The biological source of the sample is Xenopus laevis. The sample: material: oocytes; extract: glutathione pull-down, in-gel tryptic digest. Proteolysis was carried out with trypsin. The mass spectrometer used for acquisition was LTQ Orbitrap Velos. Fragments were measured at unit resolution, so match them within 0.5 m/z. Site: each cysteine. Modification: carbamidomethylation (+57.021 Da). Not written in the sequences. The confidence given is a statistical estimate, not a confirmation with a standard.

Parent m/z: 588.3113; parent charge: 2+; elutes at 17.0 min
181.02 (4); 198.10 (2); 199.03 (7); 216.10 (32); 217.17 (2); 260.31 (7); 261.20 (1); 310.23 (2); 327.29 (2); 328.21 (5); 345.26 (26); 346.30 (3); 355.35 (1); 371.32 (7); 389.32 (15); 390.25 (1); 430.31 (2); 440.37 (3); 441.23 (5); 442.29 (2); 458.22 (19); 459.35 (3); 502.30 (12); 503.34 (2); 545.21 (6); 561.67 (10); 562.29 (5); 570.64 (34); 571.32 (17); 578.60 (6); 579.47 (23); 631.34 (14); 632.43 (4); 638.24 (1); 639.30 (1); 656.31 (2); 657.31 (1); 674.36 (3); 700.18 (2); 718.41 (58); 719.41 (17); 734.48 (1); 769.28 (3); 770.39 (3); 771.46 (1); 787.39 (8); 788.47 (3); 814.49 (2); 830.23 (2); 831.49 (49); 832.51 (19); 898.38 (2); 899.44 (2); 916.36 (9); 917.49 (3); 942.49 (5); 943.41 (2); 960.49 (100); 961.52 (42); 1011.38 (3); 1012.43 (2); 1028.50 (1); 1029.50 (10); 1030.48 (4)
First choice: SQELSEIEIK (confidence 99%)
Mods: none
Elemental formula: C50H86N12O20
Precursor error: -0.1 ppm
Backbone bonds with an ion: 8 of 9
Source protein: Major vault protein (mvp.S, A0A8J1LWL1)
Protein positions: 771-780
Protein's organism: Xenopus laevis
Precursor neutral mass: 1174.608 Da
Residues whose order the peaks leave open: S1-Q2
What each peak is:
m/z 198.10: b2-H2O
m/z 199.03: b2-NH3
m/z 216.10: b2
m/z 260.31: y2
m/z 328.21: b3-NH3
m/z 345.26: b3
m/z 371.32: y3-H2O
m/z 389.32: y3
m/z 390.25: y3+i
m/z 441.23: b4-NH3
m/z 442.29: b4-NH3+i
m/z 458.22: b4
m/z 459.35: b4+i
m/z 502.30: y4
m/z 503.34: y4+i
m/z 545.21: b5
m/z 579.47: precursor-H2O²⁺
m/z 631.34: y5
m/z 632.43: y5+i
m/z 656.31: b6-H2O
m/z 674.36: b6
m/z 718.41: y6
m/z 719.41: y6+i
m/z 769.28: b7-H2O
m/z 787.39: b7
m/z 788.47: b7+i
m/z 814.49: y7-NH3
m/z 831.49: y7
m/z 832.51: y7+i
m/z 898.38: b8-H2O
m/z 916.36: b8
m/z 917.49: b8+i
m/z 942.49: y8-H2O
m/z 960.49: y8
m/z 961.52: y8+i
m/z 1029.50: b9
m/z 1030.48: b9+i